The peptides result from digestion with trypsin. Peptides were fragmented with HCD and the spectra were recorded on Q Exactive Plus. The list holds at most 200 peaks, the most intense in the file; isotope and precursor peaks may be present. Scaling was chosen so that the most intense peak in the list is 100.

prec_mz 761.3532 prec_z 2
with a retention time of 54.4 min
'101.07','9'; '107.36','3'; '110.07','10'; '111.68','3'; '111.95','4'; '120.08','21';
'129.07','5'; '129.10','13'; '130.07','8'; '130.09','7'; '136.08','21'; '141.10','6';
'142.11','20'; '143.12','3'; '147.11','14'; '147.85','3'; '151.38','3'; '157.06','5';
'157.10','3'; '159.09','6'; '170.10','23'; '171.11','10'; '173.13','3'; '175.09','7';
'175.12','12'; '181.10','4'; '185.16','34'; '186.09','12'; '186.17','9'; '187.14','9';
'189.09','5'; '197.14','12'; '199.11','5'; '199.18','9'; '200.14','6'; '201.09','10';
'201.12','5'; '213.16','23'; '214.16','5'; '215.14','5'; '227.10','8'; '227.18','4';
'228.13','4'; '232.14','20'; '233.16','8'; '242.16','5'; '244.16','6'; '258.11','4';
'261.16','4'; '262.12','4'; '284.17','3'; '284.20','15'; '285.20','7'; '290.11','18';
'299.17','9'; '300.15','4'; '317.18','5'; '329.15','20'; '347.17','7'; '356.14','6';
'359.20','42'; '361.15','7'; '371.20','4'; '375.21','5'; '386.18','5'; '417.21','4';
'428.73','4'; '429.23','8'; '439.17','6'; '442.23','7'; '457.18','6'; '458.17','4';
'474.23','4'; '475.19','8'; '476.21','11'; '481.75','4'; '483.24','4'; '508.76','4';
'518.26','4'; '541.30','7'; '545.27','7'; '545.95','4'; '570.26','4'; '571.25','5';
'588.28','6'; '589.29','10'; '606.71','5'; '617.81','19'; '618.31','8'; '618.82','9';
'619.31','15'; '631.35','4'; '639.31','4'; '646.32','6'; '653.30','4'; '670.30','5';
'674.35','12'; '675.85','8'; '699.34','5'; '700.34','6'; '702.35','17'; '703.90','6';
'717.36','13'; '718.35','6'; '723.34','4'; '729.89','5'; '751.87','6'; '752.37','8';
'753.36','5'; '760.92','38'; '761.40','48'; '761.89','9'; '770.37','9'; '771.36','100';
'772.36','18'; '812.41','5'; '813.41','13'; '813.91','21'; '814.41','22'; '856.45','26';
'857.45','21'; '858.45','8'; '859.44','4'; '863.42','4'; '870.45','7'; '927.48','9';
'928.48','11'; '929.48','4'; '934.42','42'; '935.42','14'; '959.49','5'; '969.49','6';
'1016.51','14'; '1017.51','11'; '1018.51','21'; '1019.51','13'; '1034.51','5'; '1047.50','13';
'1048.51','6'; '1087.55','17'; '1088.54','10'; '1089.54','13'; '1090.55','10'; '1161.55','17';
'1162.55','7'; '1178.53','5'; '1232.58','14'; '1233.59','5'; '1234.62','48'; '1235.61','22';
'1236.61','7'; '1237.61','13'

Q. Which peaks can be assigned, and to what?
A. {"175.12": "y1 +R", "359.20": "y3 +PS", "474.23": "y4 +D", "545.27": "y5 +A", "771.36": "y7 +PE", "386.18": "y7++", "934.42": "y8 +Y", "1047.50": "y9 +L", "1161.55": "y10 +N", "361.15": "b3 +SWS", "475.19": "b4 +N", "588.28": "b5 +L", "329.15": "y6-NH3++", "457.18": "b4-H2O", "458.17": "b4-NH3", "570.26": "b5-H2O", "571.25": "b5-NH3", "136.08": "imm(Y)", "159.09": "imm(W)", "772.36": "y7 isotope", "935.42": "y8 isotope", "1048.51": "y9 isotope", "1162.55": "y10 isotope"}

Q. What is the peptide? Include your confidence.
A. SWSNLYPEADPSR - very high, 99%

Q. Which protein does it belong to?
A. Methylenetetrahydrofolate reductase (AN1_LOCUS10932, A0A654F1R3), residues 550 to 562.

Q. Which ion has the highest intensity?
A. m/z 771.36: y7, the last 7 residues (PEADPSR), charge 1+.